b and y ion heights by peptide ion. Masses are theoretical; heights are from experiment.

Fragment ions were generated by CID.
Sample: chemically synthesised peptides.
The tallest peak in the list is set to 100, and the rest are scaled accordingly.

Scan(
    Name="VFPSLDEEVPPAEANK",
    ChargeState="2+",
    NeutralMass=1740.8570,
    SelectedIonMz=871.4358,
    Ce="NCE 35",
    msms=[(332.193, 1, "y3"), (413.227, 3, "y8^2"), (461.235, 3, "y4"), (629.325, 2, "y6"), (659.340, 1, "b6"), (726.378, 80, "y7"), (748.367, 100, "y14^2"), (788.383, 2, "b7"), (821.902, 3, "y15^2"), (825.446, 7, "y8"), (917.425, 5, "b8"), (954.489, 3, "y9"), (1016.494, 54, "b9"), (1083.532, 4, "y10"), (1113.546, 1, "b10"), (1198.559, 7, "y11"), (1281.636, 4, "b12"), (1311.643, 1, "y12"), (1410.679, 2, "b13"), (1481.716, 1, "b14"), (1495.728, 3, "y14")]
)

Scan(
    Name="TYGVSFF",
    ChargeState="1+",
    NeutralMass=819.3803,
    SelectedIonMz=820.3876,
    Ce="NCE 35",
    msms=[(265.118, 10, "b2"), (313.155, 9, "y2"), (322.140, 21, "b3"), (400.187, 14, "y3"), (421.208, 40, "b4"), (499.255, 7, "y4"), (508.240, 31, "b5"), (556.277, 38, "y5"), (655.309, 100, "b6"), (719.340, 3, "y6")]
)

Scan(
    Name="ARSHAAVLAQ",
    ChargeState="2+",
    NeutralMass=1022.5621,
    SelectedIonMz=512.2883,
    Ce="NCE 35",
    msms=[(147.076, 4, "y1"), (218.114, 18, "y2"), (297.659, 3, "b6^2"), (331.198, 16, "y3"), (347.193, 21, "b7^2"), (355.203, 2, "y7^2"), (403.735, 60, "b8^2"), (430.266, 7, "y4"), (439.254, 100, "b9^2"), (452.236, 6, "b4"), (501.303, 3, "y5"), (523.274, 5, "b5"), (572.340, 2, "y6"), (594.311, 13, "b6"), (693.379, 50, "b7"), (796.431, 2, "y8"), (806.463, 46, "b8"), (877.500, 51, "b9")]
)

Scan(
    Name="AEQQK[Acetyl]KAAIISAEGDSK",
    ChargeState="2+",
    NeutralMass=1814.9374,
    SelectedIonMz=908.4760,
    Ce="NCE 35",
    msms=[(329.146, 4, "b3"), (349.172, 5, "y3"), (403.698, 2, "y8^2"), (406.193, 19, "y4"), (457.204, 11, "b4"), (460.240, 8, "y9^2"), (535.236, 14, "y5"), (562.327, 3, "b10^2"), (595.325, 2, "y12^2"), (606.273, 19, "y6"), (627.310, 40, "b5"), (641.362, 2, "b12^2"), (680.378, 5, "y13^2"), (693.305, 97, "y7"), (705.883, 2, "b13^2"), (734.394, 2, "b14^2"), (744.407, 7, "y14^2"), (755.405, 17, "b6"), (791.907, 5, "b15^2"), (806.389, 75, "y8"), (808.436, 43, "y15^2"), (826.442, 31, "b7"), (835.423, 8, "b16^2"), (872.957, 11, "y16^2"), (897.479, 23, "b8"), (919.473, 29, "y9"), (990.510, 69, "y10"), (1010.563, 46, "b9"), (1061.547, 100, "y11"), (1123.647, 66, "b10"), (1189.642, 56, "y12"), (1210.679, 10, "b11"), (1281.716, 9, "b12"), (1359.748, 26, "y13"), (1410.759, 20, "b13"), (1467.780, 7, "b14"), (1487.806, 7, "y14"), (1582.807, 53, "b15"), (1669.839, 1, "b16")]
)